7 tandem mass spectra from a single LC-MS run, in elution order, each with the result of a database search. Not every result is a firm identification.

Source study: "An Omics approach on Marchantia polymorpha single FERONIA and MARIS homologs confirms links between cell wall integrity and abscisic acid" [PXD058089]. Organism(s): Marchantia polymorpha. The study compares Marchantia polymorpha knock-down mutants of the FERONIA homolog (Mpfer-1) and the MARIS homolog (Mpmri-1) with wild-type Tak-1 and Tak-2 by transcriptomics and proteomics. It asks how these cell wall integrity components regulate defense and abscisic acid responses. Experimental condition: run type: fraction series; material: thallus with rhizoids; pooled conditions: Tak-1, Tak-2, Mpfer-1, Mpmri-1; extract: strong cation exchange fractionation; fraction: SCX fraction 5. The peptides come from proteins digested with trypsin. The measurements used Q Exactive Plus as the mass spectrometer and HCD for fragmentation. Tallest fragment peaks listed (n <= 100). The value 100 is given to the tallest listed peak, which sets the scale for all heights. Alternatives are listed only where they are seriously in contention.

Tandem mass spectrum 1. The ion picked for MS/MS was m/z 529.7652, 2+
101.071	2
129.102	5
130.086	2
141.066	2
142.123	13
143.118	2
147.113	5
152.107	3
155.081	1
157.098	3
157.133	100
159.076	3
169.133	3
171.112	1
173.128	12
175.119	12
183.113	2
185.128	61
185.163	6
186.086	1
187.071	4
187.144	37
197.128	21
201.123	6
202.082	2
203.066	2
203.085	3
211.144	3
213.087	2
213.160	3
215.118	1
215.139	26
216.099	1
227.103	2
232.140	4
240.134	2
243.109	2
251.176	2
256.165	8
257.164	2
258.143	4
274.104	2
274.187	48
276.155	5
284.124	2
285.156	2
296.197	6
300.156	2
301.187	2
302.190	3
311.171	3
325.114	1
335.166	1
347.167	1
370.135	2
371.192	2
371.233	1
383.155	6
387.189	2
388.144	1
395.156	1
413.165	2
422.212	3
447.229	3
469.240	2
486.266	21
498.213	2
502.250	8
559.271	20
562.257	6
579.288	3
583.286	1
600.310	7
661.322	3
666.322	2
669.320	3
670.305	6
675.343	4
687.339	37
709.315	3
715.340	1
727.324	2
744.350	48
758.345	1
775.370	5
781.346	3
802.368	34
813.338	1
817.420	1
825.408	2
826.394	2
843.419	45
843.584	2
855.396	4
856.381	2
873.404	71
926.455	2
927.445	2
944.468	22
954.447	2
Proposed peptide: ALADSNPDVR with an M+1 precursor
Est. probability: 90%
Other contenders: n/a
Share of listed intensity explained: 51%
Fragment ions:
  157.133 a2
  159.076 int. AD-28
  175.119 y1
  185.128 b2
  187.071 int. AD
  202.082 int. SN
  203.066 int. DS
  213.087 int. PD
  256.165 b3
  274.104 int. ADS
  274.187 y2
  300.156 int. LAD
  335.166 y6-18(2+)
  371.192 b4
  387.189 int. LADS
  388.144 int. ADSN
  469.240 y4-17
  486.266 y4
  583.286 y5-17
  600.310 y5
  669.320 b7
  687.339 y6
  802.368 y7
  855.396 y8-18
  856.381 y8-17
  873.404 y8

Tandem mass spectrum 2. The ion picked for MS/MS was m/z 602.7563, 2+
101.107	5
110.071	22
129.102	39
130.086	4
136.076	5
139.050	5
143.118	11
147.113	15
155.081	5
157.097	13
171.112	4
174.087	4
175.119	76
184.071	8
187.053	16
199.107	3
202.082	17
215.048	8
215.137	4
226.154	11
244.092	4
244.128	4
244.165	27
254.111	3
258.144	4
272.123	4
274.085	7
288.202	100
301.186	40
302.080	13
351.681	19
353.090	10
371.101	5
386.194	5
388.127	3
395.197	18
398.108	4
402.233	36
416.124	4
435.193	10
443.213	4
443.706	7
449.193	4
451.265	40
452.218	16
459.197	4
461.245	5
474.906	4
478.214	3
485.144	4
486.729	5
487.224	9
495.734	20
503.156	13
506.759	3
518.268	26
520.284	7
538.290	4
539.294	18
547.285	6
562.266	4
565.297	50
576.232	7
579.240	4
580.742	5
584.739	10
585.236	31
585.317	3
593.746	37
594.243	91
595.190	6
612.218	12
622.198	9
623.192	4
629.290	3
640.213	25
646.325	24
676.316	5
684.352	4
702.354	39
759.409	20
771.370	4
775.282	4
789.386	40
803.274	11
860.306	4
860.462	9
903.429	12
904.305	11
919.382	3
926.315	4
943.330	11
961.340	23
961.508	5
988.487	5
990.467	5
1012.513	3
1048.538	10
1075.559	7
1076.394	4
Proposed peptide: C[Pyro-carbamidomethyl]ASNSHYTGPK
Est. probability: 75%
Other contenders: n/a
Fragment ions:
  101.107 imm(K)
  110.071 imm(H)
  129.102 y1-18
  130.086 y1-17
  136.076 imm(Y)
  147.113 y1
  155.081 int. GP
  174.087 int. SN-28
  184.071 int. SN-18
  187.053 a2
  202.082 int. SN
  215.048 b2
  226.154 y2-18
  244.165 y2
  274.085 a3
  301.186 y3
  302.080 b3
  351.681 y6(2+)
  386.194 y7-18(2+)
  388.127 a4
  395.197 y7(2+)
  398.108 b4-18
  402.233 y4
  416.124 b4
  443.213 y8-18(2+)
  443.706 y8-17(2+)
  452.218 y8(2+)
  459.197 int. HYTG
  485.144 b5-18
  486.729 y9-18(2+)
  487.224 y9-17(2+)
  495.734 y9(2+)
  503.156 b5
  547.285 y5-18
  565.297 y5
  593.746 prec-18(2+)
  594.243 prec-17(2+)
  612.218 a6
  622.198 b6-18
  623.192 b6-17
  640.213 b6
  702.354 y6
  771.370 y7-18
  775.282 a7
  789.386 y7
  803.274 b7
  903.429 y8
  943.330 b9-18
  961.340 b9
  990.467 y9

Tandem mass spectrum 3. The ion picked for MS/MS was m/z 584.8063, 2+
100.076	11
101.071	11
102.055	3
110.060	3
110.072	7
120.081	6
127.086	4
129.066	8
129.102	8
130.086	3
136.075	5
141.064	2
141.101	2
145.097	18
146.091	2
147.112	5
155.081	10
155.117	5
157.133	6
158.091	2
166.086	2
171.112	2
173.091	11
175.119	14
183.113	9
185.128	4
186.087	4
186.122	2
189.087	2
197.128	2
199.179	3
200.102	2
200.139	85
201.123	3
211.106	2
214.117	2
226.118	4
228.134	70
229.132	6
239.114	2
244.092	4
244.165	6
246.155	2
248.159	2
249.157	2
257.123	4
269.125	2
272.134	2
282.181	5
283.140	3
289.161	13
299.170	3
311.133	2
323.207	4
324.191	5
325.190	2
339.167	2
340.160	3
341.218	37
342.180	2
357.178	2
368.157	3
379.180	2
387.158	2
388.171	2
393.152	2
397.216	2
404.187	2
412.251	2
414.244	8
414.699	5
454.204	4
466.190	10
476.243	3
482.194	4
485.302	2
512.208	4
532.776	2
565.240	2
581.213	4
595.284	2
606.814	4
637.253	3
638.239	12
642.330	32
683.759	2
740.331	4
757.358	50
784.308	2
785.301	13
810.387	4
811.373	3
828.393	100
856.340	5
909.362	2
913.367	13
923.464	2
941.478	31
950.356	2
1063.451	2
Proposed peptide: NLIAN[Deamidated]GGNPAAR
Est. probability: 99%
Other contenders: n/a
Share of listed intensity explained: 61%
Fragment ions:
  157.133 int. IA-28
  158.091 y1-17
  175.119 y1
  185.128 int. IA
  200.139 a2
  211.106 b2-17
  228.134 b2
  229.132 y2-17
  244.092 int. AN[Deamidated]G
  246.155 y2
  269.125 int. GNP
  283.140 int. NPA
  323.207 b3-18
  324.191 b3-17
  340.160 int. GNPA
  341.218 b3
  357.178 int. IAN[Deamidated]G
  379.180 y8(2+)
  397.216 y4-17
  412.251 b4
  414.244 y4
  414.699 y9(2+)
  642.330 y7
  740.331 y8-17
  757.358 y8
  811.373 y9-17
  828.393 y9
  923.464 b10
  941.478 y10

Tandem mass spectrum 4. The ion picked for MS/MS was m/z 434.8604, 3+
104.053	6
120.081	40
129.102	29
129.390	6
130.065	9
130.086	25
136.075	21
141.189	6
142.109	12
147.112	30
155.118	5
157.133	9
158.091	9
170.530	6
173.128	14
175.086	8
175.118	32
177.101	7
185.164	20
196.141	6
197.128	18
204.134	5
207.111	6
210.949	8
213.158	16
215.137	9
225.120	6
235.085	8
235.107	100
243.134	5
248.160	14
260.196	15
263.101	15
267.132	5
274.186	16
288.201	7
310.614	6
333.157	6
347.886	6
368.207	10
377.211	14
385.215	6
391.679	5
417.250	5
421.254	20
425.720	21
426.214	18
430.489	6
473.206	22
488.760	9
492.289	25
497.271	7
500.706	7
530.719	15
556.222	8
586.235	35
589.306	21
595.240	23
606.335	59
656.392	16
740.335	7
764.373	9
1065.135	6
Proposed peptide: IEDYNLDNIR and a potassium ion in place of a proton (+37.956 Da), position not fixed by the fragments
Est. probability: 90%
Other contenders: n/a
Fragment ions:
  136.075 imm(Y)
  158.091 y1-17
  175.118 y1
  215.137 a2
  225.120 b2-18
  243.134 b2
  288.201 y2
  385.215 y3-17
  391.679 y6(2+)
  473.206 y7(2+)
  530.719 y8(2+)
  586.235 y9-18(2+)
  595.240 y9(2+)

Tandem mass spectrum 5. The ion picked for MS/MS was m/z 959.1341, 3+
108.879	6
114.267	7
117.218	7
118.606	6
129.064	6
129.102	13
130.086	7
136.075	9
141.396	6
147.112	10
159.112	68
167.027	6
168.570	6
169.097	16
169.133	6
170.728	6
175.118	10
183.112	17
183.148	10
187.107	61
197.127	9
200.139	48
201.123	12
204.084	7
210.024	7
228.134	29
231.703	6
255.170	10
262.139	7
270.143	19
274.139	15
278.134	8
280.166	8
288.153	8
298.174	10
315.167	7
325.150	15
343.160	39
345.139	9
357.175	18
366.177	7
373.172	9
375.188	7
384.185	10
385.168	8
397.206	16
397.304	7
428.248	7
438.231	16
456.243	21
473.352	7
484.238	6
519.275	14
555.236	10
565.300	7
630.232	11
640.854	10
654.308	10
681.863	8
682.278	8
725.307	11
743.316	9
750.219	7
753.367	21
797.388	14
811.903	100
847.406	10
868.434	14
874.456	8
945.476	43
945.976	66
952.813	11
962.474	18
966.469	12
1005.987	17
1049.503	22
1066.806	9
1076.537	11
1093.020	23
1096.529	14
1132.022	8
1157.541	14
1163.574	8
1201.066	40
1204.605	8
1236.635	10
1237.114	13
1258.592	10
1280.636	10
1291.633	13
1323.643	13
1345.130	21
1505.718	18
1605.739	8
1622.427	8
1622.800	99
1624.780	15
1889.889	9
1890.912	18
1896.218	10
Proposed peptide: SVSSLSESSSTSIPAYSQTTQNIKEDK with an M+1 precursor
Est. probability: 99%
Other contenders: n/a
Share of listed intensity explained: 54%
Fragment ions:
  129.102 y1-18
  130.086 y1-17
  136.075 imm(Y)
  147.112 y1
  159.112 a2
  169.097 b2-18
  183.112 int. SL-18
  187.107 b2
  200.139 int. NI-28
  201.123 int. SL
  228.134 int. NI
  262.139 y2
  270.143 int. SSL-18
  274.139 b3
  280.166 int. SIP-18
  288.153 int. SSL
  298.174 int. SIP
  343.160 b4-18
  373.172 y3-18
  456.243 b5-18
  519.275 y4
  811.903 y14(2+)
  868.434 y15(2+)
  874.456 y7
  952.813 prec-18(3+)
  962.474 y17(2+)
  1005.987 y18(2+)
  1049.503 y19(2+)
  1076.537 y9
  1093.020 y20(2+)
  1157.541 y21(2+)
  1201.066 y22(2+)
  1204.605 y10
  1291.633 y11
  1605.739 y14-17
  1622.800 y14

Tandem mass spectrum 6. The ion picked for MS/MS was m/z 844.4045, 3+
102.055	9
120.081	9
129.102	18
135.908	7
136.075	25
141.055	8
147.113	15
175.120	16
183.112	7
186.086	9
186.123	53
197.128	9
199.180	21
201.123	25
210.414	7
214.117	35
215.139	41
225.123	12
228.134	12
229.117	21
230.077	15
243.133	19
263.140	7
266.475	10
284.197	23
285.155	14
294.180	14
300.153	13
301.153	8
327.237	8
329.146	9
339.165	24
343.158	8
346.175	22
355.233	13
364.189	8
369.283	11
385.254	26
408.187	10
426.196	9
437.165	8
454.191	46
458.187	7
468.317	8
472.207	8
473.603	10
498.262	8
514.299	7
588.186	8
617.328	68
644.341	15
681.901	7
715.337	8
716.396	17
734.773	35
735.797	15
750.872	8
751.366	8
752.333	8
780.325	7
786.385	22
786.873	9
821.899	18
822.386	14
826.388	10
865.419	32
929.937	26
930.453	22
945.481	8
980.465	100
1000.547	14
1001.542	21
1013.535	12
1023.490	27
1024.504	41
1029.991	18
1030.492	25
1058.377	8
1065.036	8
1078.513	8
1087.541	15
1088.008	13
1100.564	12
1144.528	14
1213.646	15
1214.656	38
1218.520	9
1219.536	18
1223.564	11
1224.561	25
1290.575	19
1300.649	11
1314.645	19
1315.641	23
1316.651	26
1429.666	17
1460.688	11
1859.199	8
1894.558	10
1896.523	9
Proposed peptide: ELNDVTESAAAEAESGNEAKEPLR with an M+1 precursor
Est. probability: 99%
Other contenders: n/a
Share of listed intensity explained: 35%
Fragment ions:
  102.055 a1
  175.120 y1
  214.117 int. AAA
  215.139 a2
  225.123 b2-18
  243.133 b2
  329.146 int. NDV
  339.165 b3-18
  343.158 int. LND
  385.254 y3
  454.191 b4-18
  472.207 b4
  498.262 y9-18(2+)
  514.299 y4
  715.337 y13(2+)
  750.872 y14(2+)
  786.385 y15(2+)
  821.899 y16(2+)
  865.419 y17(2+)
  929.937 y18(2+)
  980.465 y19(2+)
  1013.535 y9
  1029.991 y20(2+)
  1030.492 y20(2+) 13C
  1078.513 y21-18(2+)
  1100.564 y10
  1144.528 y22(2+)
  1300.649 y12
  1429.666 y13

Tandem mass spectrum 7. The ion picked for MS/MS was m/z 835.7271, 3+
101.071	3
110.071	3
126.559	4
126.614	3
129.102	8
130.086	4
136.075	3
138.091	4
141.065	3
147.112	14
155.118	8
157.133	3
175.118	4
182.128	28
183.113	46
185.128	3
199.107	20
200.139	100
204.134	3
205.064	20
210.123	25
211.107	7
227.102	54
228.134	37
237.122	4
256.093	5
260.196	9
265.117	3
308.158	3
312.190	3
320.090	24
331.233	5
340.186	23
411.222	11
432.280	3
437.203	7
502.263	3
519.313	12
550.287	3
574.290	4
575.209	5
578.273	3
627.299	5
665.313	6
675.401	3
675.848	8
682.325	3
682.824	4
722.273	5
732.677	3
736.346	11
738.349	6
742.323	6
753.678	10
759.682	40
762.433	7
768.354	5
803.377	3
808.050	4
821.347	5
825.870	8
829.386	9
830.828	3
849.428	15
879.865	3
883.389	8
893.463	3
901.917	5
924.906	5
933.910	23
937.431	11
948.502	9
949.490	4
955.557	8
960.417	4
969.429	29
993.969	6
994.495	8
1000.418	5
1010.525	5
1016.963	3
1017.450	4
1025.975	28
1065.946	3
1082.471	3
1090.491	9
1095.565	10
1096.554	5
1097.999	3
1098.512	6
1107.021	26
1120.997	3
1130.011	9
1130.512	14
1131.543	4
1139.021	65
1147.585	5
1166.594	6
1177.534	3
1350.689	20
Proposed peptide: QVPELATDDMEQHTM[Oxidation]SGVSTAIK with an M+1 precursor
Est. probability: 98%
Other contenders: n/a
Share of listed intensity explained: 65%
Fragment ions:
  101.071 a1
  110.071 imm(H)
  129.102 y1-18
  130.086 y1-17
  147.112 y1
  157.133 int. LA-28
  185.128 int. LA
  199.107 int. PE-28
  200.139 a2
  210.123 b2-18
  211.107 b2-17
  227.102 int. PE
  228.134 b2
  260.196 y2
  308.158 b3-17
  331.233 y3
  340.186 int. PEL
  411.222 int. PELA
  432.280 y4
  437.203 b4-17
  519.313 y5
  550.287 b5-17
  574.290 y11(2+)
  627.299 int. PELATD
  675.401 y7
  759.682 y21(3+)
  762.433 y8
  768.354 y14(2+)
  825.870 y15(2+)
  829.386 prec-18(3+)
  883.389 y16(2+)
  901.917 y17-64(2+)
  924.906 y17-18(2+)
  933.910 y17(2+)
  937.431 y18-64(2+)
  960.417 y18-18(2+)
  969.429 y18(2+)
  993.969 y19-64(2+)
  1010.525 y10
  1016.963 y19-18(2+)
  1017.450 y19-17(2+)
  1025.975 y19(2+)
  1082.471 b10-18
  1090.491 y20(2+)
  1107.021 y21-64(2+)
  1130.011 y21-18(2+)
  1130.512 y21-17(2+)
  1139.021 y21(2+)